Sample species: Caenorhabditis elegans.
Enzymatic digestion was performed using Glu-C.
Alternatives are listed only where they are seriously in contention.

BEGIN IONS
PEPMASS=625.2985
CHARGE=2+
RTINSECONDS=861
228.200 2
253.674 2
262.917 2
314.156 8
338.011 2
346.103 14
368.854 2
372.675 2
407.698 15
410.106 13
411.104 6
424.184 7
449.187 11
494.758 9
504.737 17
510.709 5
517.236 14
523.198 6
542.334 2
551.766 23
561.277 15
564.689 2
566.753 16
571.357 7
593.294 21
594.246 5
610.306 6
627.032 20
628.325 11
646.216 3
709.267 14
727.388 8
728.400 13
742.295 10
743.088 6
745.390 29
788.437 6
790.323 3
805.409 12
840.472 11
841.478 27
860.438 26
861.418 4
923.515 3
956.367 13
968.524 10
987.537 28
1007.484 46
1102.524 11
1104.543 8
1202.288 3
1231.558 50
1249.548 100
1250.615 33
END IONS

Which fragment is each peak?
y(4) (523.198), y(5) +A (594.246), y(6) +D (709.267), y(9) +AKV (1007.484), b(7) (727.388), b(8) +L (840.472), b(9) +M[Oxidation] (987.537), b(10) +D (1102.524), b(10)^2 (551.766), y(7)-H2O (790.323), prec-CH4SO^2 (593.294)

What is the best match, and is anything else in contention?
LEAKVDALM[Oxidation]DE, probability 0.99

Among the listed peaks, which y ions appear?
y4, y5, y6 and y9.

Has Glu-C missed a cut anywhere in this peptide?
The peptide has 1, after E2.

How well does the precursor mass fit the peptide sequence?
Calculated m/z: 625.3027; error: -6.7 ppm.

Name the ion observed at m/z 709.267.
The peak at m/z 709.267 comes from y(6), that is, the last 6 residues (DALMDE), charge 1+.